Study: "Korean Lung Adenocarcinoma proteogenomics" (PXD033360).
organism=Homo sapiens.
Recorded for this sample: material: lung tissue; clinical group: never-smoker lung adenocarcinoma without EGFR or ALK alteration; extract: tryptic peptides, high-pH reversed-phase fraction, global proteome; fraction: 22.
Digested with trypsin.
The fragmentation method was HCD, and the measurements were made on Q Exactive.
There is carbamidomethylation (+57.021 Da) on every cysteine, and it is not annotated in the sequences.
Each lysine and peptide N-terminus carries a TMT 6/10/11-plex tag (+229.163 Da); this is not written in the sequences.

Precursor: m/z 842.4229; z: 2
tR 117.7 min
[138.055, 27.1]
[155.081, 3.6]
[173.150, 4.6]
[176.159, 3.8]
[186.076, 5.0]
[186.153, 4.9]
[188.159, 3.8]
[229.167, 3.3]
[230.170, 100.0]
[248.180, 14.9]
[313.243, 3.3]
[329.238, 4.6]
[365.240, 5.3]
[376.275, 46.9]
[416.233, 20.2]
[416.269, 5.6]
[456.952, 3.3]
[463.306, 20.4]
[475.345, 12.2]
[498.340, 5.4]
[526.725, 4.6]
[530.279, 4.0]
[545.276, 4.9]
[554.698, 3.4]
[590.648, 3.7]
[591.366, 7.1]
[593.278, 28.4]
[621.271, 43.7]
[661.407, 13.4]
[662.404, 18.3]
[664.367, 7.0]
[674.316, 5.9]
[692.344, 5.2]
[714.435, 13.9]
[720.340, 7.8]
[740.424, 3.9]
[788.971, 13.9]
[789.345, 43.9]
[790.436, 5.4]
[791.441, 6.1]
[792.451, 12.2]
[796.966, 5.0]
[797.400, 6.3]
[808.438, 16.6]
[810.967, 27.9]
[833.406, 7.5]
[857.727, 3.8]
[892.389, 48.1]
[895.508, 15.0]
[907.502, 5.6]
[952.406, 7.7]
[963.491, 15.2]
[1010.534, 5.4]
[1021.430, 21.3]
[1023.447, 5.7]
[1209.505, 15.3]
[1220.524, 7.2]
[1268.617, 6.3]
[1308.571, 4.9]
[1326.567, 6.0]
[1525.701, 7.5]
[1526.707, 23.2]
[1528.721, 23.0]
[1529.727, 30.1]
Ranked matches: {"ADEEDYAGEVK": "99%"}
Error: -5.5 ppm; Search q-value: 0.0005; Source protein: Protein disulfide-isomerase A4 (PDIA4, P13667); Stretches of unproven order: A1-D2, G8-E9
Ion assignments: 376.28 y1 | 475.35 y2 | 661.41 y4 | 895.51 y6 | 1010.53 y7 | 1268.62 y9 | 416.23 b2 | 545.28 b3 | 674.32 b4 | 789.35 b5 | 952.41 b6 | 1023.45 b7 | 1209.51 b9 | 1308.57 b10 | 714.44 y5-H2O | 230.17 cleaved tag